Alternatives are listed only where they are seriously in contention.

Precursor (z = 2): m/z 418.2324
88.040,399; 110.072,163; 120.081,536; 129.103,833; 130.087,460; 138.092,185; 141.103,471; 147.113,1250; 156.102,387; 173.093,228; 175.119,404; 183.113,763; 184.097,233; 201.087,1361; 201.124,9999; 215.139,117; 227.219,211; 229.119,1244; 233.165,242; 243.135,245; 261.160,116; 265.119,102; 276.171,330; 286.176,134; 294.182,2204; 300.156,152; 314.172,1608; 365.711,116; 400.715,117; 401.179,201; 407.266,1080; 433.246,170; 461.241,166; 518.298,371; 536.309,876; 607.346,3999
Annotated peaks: 88.040 [a1], 120.081 [imm. F], 129.103 [y1-H2O], 130.087 [y1-NH3], 147.113 [y1], 173.093 [int AE-CO], 201.087 [int AE], 201.124 [a2], 215.139 [int EL-CO], 229.119 [b2], 233.165 [int LF-CO], 243.135 [int EL], 261.160 [int LF], 276.171 [y2-H2O], 294.182 [y2], 300.156 [b3], 314.172 [int LAE], 407.266 [y3], 461.241 [int AELF], 518.298 [y4-H2O], 536.309 [y4], 607.346 [y5]
Best candidate: DLAELFK
Certainty: secure
Mods: none; Calculated mass: 834.4487 Da; Precursor mass error: +1.8 ppm; Matched intensity: 88%; Bond coverage: 5 of 6; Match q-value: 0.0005; Residues the ladder does not order: D1-L2

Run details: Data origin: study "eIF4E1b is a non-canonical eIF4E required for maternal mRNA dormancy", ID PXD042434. Sampled organism(s): Danio rerio. enzyme=trypsin. The method of fragmentation was HCD.